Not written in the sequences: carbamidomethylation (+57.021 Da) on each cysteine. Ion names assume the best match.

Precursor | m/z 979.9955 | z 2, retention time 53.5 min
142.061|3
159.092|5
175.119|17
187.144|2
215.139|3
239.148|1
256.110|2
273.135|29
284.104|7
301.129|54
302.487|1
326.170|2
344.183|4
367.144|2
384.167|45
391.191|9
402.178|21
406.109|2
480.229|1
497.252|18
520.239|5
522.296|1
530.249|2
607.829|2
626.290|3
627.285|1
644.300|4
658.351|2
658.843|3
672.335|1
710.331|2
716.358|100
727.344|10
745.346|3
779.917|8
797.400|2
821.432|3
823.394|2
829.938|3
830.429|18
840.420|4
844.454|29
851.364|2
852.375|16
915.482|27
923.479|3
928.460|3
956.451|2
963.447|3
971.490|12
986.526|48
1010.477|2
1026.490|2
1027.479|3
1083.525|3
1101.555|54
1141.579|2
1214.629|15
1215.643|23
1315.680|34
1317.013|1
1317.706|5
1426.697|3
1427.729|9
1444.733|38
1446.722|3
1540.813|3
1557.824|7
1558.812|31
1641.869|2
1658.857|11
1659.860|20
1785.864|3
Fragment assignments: 175.12 -> y1 +R | 391.19 -> y3 +TD | 520.24 -> y4 +E | 716.36 -> y6 +PV | 844.45 -> y7 +K | 915.48 -> y8 +A | 986.53 -> y9 +A | 1101.56 -> y10 +D | 1214.63 -> y11 +L | 607.83 -> y11^2 | 1315.68 -> y12 +T | 658.35 -> y12^2 | 1444.73 -> y13 +E | 1557.82 -> y14 +I | 1658.86 -> y15 +T | 829.94 -> y15^2 | 301.13 -> b2 +NW | 402.18 -> b3 +T | 644.30 -> b5 +IE | 745.35 -> b6 +T | 1083.53 -> y10-H2O | 1426.70 -> y13-H2O | 1427.73 -> y13-NH3 | 1540.81 -> y14-NH3 | 821.43 -> y15-NH3^2 | 284.10 -> b2-NH3 | 384.17 -> b3-H2O | 497.25 -> b4-H2O | 626.29 -> b5-H2O | 627.29 -> b5-NH3 | 727.34 -> b6-H2O | 840.42 -> b7-H2O | 956.45 -> b8-NH3 | 1026.49 -> b9-H2O | 1027.48 -> b9-NH3 | 273.14 -> a2 | 971.49 -> precursor-NH3^2 | 187.14 -> internal TI-CO | 215.14 -> internal TI | 326.17 -> internal PVE | 344.18 -> internal TIE | 159.09 -> W immonium | 1659.86 -> y15 M+1
Top hit: NWTIETLDAAKPVETDR
Reliability: secure, 99%
Other candidates: none
Mods: none
Molecular formula: C85H135N23O30
Theoretical neutral mass: 1957.9745 Da
Backbone bonds with an ion: 13 of 16
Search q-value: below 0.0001
Protein match: N-acetyltransferase domain-containing protein (SMACR_12102, A0A8S9A360)
Residues: 136-152
Neutral mass: 1957.976 Da
Order not shown by the fragments: N1-W2, P12-V13, T15-D16

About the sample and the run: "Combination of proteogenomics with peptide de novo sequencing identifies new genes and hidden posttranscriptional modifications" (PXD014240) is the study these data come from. The sample originates from Sordaria macrospora. Conditions of this sample: strain: R19027 (wild type); genotype: wild type; genome: PRJNA391581; material: mycelium; time: 7 days; medium: BMM liquid medium; method: trypsin digestion, pH 8. Proteins were cut into peptides with trypsin.